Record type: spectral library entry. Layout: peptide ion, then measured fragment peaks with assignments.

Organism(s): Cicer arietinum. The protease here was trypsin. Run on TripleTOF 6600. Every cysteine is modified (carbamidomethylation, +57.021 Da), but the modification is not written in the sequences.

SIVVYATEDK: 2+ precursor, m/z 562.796
173.130/1.00 a2
924.470/0.76 y8
825.399/0.56 y7
726.328/0.55 y6
201.123/0.41 b2
300.191/0.39 b3
171.150/0.14 VV-CO internal
199.145/0.14 VV internal
492.239/0.12 y4
219.152/0.11
255.170/0.11
334.171/0.11
826.428/0.11
925.485/0.11
1003.503/0.11
262.144/0.09 y2
129.102/0.07 y1-H2O
174.141/0.07
244.128/0.07 y2-H2O
645.304/0.07
846.452/0.07
910.428/0.07
708.320/0.06 y6-H2O
235.144/0.05
283.188/0.05
341.151/0.05
370.139/0.05
373.173/0.05 y3-H2O
429.183/0.05
447.181/0.05
492.145/0.05
518.200/0.05
537.273/0.05
546.251/0.05 y5-NH3
601.309/0.05
611.302/0.05
724.354/0.05
778.377/0.05
796.373/0.05
906.411/0.05
1002.500/0.05
1453.718/0.05
1487.743/0.05
906.487/0.02
924.557/0.02
1405.661/0.02
1314.600/0.02
Match probability: 99%